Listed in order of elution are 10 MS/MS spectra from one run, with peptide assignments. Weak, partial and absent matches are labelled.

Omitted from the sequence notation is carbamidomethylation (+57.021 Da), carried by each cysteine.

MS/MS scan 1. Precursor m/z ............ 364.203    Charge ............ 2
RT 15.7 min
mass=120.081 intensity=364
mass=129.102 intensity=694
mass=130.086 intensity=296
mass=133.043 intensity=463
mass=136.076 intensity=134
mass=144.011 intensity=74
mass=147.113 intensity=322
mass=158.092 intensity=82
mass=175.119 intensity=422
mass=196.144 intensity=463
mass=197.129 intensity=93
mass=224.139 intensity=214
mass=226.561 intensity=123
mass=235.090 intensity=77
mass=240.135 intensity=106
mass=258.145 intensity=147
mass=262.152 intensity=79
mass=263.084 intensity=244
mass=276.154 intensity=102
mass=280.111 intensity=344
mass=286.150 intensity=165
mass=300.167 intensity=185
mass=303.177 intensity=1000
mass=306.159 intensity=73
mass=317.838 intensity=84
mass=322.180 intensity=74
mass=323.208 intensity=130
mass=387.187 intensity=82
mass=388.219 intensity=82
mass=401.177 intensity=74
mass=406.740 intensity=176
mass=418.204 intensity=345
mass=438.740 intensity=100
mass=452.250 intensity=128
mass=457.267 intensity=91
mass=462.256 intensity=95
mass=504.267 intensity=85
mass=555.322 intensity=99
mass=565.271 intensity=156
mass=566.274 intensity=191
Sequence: [-17.0265]-QGGIIEK
Posterior probability: 60%
Explained peaks: 129.10 y1-H2O, 130.09 y1-NH3, 147.11 y1, 258.15 y2-H2O, 276.15 y2, 452.25 b5

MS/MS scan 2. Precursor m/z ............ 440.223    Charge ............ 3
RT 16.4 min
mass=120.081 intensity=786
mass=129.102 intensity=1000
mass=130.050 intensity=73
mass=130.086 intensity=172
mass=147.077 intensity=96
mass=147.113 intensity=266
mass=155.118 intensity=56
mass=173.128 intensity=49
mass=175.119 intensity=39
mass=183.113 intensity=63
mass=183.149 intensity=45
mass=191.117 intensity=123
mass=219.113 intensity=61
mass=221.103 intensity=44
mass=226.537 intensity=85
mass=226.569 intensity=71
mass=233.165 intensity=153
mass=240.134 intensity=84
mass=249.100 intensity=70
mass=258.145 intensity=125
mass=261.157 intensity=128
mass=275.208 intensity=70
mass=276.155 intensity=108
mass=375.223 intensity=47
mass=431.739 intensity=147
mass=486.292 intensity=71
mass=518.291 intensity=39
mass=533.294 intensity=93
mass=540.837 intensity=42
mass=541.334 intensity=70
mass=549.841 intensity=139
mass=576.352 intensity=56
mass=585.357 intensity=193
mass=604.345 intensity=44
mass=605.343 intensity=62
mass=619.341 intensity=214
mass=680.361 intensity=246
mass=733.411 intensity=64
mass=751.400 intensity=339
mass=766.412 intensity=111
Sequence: EHKDWHPIEK
Posterior probability: 90%
Explained peaks: 129.10 y1-H2O, 130.09 y1-NH3, 147.11 y1, 249.10 b2-H2O, 258.15 y2-H2O, 276.16 y2, 486.29 y4, 605.34 y5-H2O
Another precursor seems to contribute: KAFGTVEK (2+), giving 375.22 y3, 533.29 y5, 604.35 b6, 680.36 y6, 751.40 y7

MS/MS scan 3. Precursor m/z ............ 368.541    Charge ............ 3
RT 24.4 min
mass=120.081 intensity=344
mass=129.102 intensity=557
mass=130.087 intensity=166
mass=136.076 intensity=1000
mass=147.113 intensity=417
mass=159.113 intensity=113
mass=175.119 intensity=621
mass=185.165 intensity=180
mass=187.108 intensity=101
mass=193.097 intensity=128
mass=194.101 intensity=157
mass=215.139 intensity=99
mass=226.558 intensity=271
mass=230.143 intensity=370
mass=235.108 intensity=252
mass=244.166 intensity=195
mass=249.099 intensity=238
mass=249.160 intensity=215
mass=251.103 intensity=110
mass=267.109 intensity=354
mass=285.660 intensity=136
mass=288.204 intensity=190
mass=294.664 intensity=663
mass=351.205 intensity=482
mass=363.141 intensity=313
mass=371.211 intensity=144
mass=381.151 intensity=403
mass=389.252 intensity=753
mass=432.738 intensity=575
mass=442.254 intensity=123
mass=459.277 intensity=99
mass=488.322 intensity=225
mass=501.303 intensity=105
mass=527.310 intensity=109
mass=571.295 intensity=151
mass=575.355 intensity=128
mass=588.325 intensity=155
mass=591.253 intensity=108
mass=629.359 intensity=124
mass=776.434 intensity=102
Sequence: IVDFQEKPK
Posterior probability: 90%
Explained peaks: 120.08 imm F, 129.10 y1-H2O, 130.09 y1-NH3, 147.11 y1, 185.17 a2, 244.17 y2, 501.30 y4, 629.36 y5, 776.43 y6

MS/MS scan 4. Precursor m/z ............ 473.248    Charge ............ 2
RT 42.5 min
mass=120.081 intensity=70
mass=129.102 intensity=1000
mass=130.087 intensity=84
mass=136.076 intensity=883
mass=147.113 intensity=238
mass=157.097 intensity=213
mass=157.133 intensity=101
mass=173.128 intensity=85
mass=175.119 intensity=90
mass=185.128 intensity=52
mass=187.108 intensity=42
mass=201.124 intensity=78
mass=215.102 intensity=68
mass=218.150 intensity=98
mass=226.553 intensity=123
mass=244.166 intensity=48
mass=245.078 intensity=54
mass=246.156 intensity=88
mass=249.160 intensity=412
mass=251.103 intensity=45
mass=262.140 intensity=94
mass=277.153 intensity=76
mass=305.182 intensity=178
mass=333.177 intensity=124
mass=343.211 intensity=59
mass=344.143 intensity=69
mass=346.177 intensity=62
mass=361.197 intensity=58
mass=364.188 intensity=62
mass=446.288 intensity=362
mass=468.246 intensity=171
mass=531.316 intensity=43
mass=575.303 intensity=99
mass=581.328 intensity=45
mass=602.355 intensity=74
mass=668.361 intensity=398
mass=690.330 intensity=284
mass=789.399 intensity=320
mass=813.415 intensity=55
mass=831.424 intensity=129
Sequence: GVVDELADK
Posterior probability: 99%
Explained peaks: 129.10 a2, 130.09 y1-NH3, 147.11 y1, 157.10 b2, 262.14 y2, 333.18 y3, 344.14 internal-VDE, 575.30 y5, 690.33 y6, 789.40 y7
Another precursor seems to contribute: LYSIYSAK (2+), giving 218.15 y2, 277.15 b2, 305.18 y3, 364.19 b3, 468.25 y4, 581.33 y5, 668.36 y6, 831.42 y7

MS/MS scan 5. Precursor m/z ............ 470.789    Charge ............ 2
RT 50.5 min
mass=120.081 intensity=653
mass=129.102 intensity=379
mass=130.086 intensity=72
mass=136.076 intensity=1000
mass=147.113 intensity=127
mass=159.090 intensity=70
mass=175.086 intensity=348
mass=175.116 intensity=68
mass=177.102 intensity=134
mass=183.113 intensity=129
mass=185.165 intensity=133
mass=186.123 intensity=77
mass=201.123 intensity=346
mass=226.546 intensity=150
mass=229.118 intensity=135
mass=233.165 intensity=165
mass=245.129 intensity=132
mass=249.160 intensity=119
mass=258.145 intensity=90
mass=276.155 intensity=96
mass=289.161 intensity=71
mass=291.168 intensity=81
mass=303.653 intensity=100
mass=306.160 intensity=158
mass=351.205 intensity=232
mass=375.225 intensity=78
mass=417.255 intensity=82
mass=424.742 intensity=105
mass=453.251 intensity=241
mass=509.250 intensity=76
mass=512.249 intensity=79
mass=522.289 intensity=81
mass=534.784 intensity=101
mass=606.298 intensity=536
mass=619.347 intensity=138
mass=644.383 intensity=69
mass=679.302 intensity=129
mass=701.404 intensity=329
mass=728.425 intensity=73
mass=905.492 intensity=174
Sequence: LVPEIIEK
Posterior probability: 90%
Explained peaks: 129.10 y1-H2O, 130.09 y1-NH3, 147.11 y1, 185.17 a2, 258.15 y2-H2O, 276.16 y2, 728.43 y6
Another precursor seems to contribute: EVLYGFGGGIKGGR (3+), giving 229.12 b2, 289.16 y3, 417.26 y4, 644.38 y7, 701.40 y8, 905.49 y10

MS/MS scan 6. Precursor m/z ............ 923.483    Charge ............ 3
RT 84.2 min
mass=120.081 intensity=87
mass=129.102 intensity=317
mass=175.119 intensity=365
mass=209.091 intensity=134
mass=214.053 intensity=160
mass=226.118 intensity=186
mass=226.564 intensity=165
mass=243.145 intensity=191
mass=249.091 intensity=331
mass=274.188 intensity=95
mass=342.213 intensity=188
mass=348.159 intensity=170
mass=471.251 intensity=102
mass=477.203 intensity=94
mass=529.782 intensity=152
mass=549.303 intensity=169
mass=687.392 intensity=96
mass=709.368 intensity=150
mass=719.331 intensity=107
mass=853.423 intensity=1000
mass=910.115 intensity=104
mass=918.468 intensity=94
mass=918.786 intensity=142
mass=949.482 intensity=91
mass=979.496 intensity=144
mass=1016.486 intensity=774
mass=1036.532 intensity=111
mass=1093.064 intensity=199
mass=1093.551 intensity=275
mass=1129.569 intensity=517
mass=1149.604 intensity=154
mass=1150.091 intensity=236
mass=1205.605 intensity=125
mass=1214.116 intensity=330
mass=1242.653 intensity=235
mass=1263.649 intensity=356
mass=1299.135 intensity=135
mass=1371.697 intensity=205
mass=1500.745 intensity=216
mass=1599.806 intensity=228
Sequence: NKVEINILNSLLHSEDFDNELRR
Posterior probability: 90%
Explained peaks: 120.08 imm F, 175.12 y1, 226.12 b2-NH3, 243.15 b2, 342.21 b3, 471.25 b4, 687.39 y5, 949.48 y7, 979.50 y16^2, 1093.06 y18^2, 1149.60 y19^2, 1205.61 y20-NH3^2, 1214.12 y20^2, 1263.65 y21^2
Another precursor seems to contribute: TM[+15.9949]VEELLYPSMYTVR (2+), giving 249.09 b2, 274.19 y2, 348.16 b3, 477.20 b4, 719.33 b6, 853.42 y7, 1016.49 y8, 1129.57 y9, 1242.65 y10, 1371.70 y11, 1500.75 y12, 1599.81 y13

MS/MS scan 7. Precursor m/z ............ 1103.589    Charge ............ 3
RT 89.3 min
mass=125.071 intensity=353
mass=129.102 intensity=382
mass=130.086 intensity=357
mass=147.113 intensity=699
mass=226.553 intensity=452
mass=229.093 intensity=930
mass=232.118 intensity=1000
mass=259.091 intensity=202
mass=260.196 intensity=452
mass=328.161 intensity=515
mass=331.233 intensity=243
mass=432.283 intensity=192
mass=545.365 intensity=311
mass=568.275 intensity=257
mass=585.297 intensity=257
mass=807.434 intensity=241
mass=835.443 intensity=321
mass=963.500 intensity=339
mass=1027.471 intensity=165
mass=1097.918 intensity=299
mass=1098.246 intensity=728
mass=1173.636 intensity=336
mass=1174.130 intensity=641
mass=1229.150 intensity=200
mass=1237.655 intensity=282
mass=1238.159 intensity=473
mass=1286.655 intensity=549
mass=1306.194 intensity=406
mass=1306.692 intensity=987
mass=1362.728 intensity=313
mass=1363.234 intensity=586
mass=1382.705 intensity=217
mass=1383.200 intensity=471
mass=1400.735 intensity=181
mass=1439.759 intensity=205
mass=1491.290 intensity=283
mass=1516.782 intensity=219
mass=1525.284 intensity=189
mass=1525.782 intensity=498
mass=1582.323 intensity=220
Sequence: NNVSGILHQGGTILGTSLFIPERDEDLTAIK
Posterior probability: 90%
Explained peaks: 129.10 y1-H2O, 130.09 y1-NH3, 147.11 y1, 229.09 b2, 260.20 y2, 328.16 b3, 331.23 y3, 432.28 y4, 545.37 y5, 568.28 b6-NH3, 585.30 b6, 835.44 b8, 963.50 b9, 1097.92 precursor-NH3^3, 1098.25 precursor-NH3^3 isotope, 1173.64 y22^2, 1174.13 y22^2 isotope, 1229.15 y23-NH3^2, 1237.66 y23^2, 1238.16 y23^2 isotope, 1286.66 y11, 1306.19 y24^2, 1306.69 y24^2 isotope, 1362.73 y25^2, 1363.23 y25^2 isotope, 1382.71 b26^2, 1383.20 b26^2 isotope, 1491.29 y28^2, 1525.28 b29^2, 1525.78 b29^2 isotope

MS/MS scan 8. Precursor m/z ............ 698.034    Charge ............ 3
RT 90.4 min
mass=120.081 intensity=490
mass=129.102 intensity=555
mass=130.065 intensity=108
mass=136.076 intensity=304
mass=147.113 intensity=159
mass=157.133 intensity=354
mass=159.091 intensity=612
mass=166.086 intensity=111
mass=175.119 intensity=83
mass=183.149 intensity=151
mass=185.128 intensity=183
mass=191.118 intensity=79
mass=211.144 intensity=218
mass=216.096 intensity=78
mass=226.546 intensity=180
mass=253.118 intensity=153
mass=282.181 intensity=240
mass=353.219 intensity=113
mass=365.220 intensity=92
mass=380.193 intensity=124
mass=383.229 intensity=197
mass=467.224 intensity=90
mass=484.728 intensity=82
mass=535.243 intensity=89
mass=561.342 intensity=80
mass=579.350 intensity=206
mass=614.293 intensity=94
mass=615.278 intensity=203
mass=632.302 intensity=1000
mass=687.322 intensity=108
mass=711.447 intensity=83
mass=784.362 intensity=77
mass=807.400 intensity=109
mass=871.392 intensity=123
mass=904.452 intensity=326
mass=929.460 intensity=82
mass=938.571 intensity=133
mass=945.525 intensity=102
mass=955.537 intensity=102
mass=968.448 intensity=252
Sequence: IKVDIAALNWPSYLDAM[+15.9949]R
Posterior probability: 90%
Explained peaks: 136.08 imm Y, 159.09 imm W, 175.12 y1, 484.73 y8^2, 711.45 b7, 784.36 y6, 807.40 y7-CH4SO, 871.39 y7, 904.45 y8-CH4SO, 938.57 b9, 968.45 y8

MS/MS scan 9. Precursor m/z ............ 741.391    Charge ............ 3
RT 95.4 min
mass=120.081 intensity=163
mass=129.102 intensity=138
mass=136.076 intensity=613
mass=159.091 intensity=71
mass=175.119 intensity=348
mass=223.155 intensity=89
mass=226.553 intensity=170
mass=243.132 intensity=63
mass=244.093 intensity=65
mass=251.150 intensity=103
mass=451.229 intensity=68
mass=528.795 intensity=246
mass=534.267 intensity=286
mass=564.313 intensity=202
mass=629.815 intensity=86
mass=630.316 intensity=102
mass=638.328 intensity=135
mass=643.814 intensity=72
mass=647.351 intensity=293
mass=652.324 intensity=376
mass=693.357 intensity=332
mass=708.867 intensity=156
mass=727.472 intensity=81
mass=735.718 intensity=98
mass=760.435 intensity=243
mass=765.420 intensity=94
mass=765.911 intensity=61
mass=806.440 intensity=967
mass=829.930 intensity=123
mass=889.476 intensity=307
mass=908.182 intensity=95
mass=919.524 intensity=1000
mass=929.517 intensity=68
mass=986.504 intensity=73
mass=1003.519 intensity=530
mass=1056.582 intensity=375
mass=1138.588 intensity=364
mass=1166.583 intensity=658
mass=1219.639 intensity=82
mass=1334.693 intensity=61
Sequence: RVYDIIENYHLLELFER
Posterior probability: 99%
Explained peaks: 120.08 b2-NH3^2, 136.08 imm Y, 175.12 y1, 223.16 internal-HL-CO, 243.13 internal-IE, 244.09 internal-EN, 251.15 internal-HL, 451.23 y3, 528.80 y8^2, 534.27 b4, 564.31 y4, 643.81 b10-NH3^2, 647.35 b5, 652.32 b10^2, 693.36 y5, 708.87 b11^2, 735.72 precursor-NH3^3, 760.44 b6, 806.44 y6, 829.93 b13^2, 889.48 b7, 919.52 y7, 1003.52 b8, 1056.58 y8, 1138.59 a9, 1166.58 b9, 1219.64 y9

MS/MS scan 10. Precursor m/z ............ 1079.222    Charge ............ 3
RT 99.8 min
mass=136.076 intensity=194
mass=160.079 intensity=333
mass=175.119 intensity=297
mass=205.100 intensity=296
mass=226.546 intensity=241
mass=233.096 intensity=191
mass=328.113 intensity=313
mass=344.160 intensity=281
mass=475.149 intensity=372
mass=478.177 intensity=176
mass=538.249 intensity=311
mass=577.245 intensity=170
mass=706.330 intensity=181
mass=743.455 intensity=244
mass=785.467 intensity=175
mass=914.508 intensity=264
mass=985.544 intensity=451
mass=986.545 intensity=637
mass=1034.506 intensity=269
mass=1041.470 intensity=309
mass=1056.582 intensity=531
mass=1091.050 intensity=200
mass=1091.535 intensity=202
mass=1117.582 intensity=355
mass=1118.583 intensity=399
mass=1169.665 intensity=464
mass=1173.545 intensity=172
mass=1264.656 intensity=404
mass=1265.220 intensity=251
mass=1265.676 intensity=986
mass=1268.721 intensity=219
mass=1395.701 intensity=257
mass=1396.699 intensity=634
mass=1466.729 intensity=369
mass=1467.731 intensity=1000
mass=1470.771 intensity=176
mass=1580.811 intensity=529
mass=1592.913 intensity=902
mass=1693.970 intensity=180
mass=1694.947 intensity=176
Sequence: MTPDDM[+15.9949]PIDFIIHTPGGLVLAAEQIANALR
Posterior probability: 90%
Explained peaks: 175.12 y1, 205.10 a2, 233.10 b2, 328.11 internal-PDD, 475.15 internal-PDDM[+15.9949], 785.47 y7, 914.51 y8, 985.54 y9, 1056.58 y10, 1169.67 y11, 1265.22 y24^2, 1268.72 y12, 1592.91 y16, 1693.97 y17

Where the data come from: Source organism: Fervidobacterium pennivorans DSM 9078. The study asks which enzymes the thermophilic anaerobe Fervidobacterium pennivorans DSM 9078 uses to degrade chicken feather keratin. Cells were grown with feather or glucose as the sole carbon source, and both the cellular proteome and the exoproteome were analysed by label-free shotgun proteomics. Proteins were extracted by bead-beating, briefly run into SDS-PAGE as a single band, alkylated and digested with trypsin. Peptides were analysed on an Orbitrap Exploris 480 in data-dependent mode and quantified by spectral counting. Sample details: strain: DSM 9078; genome: CP003260. Digested with trypsin. The mass spectrometer was Orbitrap Exploris 480.